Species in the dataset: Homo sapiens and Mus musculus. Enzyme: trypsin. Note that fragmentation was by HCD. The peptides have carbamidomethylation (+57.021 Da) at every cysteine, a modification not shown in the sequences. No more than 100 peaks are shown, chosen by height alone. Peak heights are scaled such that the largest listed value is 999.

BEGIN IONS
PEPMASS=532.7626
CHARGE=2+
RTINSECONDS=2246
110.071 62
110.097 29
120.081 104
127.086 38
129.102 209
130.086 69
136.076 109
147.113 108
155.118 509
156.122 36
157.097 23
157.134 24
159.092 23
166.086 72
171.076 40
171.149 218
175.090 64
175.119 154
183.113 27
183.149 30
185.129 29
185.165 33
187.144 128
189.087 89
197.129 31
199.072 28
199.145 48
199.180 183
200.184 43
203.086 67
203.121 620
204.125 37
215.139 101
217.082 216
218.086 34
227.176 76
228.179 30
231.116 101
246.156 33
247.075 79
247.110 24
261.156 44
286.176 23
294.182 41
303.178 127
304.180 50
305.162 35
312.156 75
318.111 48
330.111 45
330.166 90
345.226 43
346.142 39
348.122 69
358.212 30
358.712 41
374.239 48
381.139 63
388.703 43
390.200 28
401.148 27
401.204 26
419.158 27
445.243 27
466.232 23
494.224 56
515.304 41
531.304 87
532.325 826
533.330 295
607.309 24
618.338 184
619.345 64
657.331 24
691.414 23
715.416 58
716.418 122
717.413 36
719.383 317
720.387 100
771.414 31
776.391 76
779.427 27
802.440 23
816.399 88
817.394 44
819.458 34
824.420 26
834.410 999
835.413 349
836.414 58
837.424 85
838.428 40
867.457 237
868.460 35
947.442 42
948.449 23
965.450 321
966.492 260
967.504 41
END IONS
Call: VMDTSWVAR (0.99)
PTMs: none
Formula: C46H73N13O14S
Mass error: -1.3 ppm
Bonds covered: 7 of 8
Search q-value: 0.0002
Source protein: Rho GTPase-activating protein 44 (Arhgap44, Q5SSM3)
Observed mass: 1063.511 Da
Order taken from the database: S5-W6
Peak annotations:
mz,ion
175.119,y1
246.156,y2
345.226,y3
618.338,y5
719.383,y6
834.410,y7
965.450,y8
231.116,b2
346.142,b3
816.399,y7-H2O
947.442,y8-H2O
203.121,a2
330.111,internal MDT-H2O
348.122,internal MDT
159.092,imm. W
204.125,a2 isotope
619.345,y5 isotope
720.387,y6 isotope
835.413,y7 isotope
836.414,y7 2nd isotope
948.449,y8-H2O isotope